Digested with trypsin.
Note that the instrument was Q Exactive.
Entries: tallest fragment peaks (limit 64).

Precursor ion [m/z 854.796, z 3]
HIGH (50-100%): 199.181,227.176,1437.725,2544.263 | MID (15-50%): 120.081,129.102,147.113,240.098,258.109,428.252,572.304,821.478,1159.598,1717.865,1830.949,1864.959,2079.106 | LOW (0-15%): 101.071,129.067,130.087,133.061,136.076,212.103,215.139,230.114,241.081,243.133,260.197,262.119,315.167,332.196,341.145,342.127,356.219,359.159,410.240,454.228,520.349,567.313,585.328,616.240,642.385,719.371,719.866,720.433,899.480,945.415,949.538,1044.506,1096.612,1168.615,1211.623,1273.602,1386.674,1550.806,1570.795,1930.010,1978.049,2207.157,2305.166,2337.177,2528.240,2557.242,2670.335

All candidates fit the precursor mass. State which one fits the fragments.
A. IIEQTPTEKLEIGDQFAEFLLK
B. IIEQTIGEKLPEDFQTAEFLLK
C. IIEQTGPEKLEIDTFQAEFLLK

B = IIEQTIGEKLPEDFQTAEFLLK.

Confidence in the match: 99%
Assignments: 199.181: a2+ | 1437.725: y12+ | 227.176: b2+ | 129.102: y1-H2O+ | 120.081: F immonium | 428.252: int IGEK | 258.109: int EQ | 821.478: y7+ | 2079.106: y18+ | 147.113: y1+ | 1864.959: y16+ | 240.098: int EQ-H2O | 1159.598: y20-H2O++ | 230.114: int QT | 1168.615: y20++ | 341.145: int EQT-H2O | 260.197: y2+ | 949.538: y8+ | 1978.049: y17+ | 1550.806: y13+ | 212.103: int QT-H2O | 101.071: Q immonium | 720.433: y6+ | 342.127: int PED | 1096.612: y9+ | 356.219: b3+ | 520.349: y4+ | 719.866: y12++ isotope | 359.159: int EQT | 567.313: b5-H2O+ | 1211.623: y10+ | 130.087: y1-NH3+ | 719.371: y12++ | 2207.157: y19+ | 315.167: int GEK | 585.328: b5+ | 243.133: int IE | 215.139: int TI